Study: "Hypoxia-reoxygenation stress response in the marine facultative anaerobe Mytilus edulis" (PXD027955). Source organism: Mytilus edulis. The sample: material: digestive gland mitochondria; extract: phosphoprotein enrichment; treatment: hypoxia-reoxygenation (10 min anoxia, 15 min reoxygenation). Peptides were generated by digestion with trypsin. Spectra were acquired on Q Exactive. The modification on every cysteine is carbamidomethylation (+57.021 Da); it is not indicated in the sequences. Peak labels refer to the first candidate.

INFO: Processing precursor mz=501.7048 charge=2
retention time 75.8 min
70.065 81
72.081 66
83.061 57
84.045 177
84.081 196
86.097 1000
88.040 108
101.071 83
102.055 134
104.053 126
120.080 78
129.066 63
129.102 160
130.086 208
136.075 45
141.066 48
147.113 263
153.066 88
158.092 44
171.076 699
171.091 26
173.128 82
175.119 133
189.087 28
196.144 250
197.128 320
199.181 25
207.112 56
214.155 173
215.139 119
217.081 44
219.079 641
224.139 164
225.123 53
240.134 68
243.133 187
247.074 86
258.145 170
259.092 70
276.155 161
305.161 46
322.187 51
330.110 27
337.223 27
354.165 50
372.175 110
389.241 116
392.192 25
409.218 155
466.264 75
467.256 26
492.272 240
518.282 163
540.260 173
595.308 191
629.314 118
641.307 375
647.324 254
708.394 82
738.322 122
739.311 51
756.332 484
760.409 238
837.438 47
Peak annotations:
y(1)	175.12
y(2)	322.19
y(3)	409.22
y(4)	540.26
y(5)	641.31
y(6)	756.33
b(2)	247.07
y(1)-NH3	158.09
y(2)-NH3	305.16
y(3)-NH3	392.19
y(6)-H2O	738.32
y(6)-NH3	739.31
a(1)	88.04
a(2)	219.08
imm. M	104.05
imm. F	120.08
Rank 1: DMDTMSFR (0.99)
Molecular formula: C40H63N11O15S2
Error: +0.4 ppm
Intensity explained: 27%
Bond coverage: 6 of 7
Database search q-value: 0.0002
Stretches of unproven order: D1-M2